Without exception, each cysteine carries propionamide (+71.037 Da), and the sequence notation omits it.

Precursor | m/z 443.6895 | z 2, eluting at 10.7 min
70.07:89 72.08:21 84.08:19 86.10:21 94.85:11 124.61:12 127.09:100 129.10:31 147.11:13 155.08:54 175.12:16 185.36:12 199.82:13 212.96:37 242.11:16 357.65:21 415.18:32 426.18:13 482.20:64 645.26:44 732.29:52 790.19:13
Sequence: GPSYGM[Dioxidation]SR (fairly high)
Formula: C35H55N11O14S
Monoisotopic mass: 885.3651 Da
Matched intensity: 69%
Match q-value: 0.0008
Measured neutral mass: 885.364 Da
Residues the ladder does not order: G5-S7
Peak identities:
70.07 89 Imm-P
72.08 21 n/a
84.08 19 n/a
86.10 21 n/a
94.85 11 n/a
124.61 12 n/a
127.09 100 a2
129.10 31 n/a
147.11 13 n/a
155.08 54 b2
175.12 16 y1
185.36 12 n/a
199.82 13 n/a
212.96 37 n/a
242.11 16 b3
357.65 21 y6-H2O²⁺
415.18 32 y7²⁺
426.18 13 n/a
482.20 64 y4
645.26 44 y5
732.29 52 y6
790.19 13 n/a

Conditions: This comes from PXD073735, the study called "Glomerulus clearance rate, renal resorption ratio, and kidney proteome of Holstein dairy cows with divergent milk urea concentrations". This sample is of Bos taurus origin. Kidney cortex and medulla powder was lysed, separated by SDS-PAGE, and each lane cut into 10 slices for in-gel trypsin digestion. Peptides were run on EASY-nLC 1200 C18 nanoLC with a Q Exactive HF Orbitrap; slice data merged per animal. Protease used: trypsin. Mass spectrometer used: Q Exactive HF.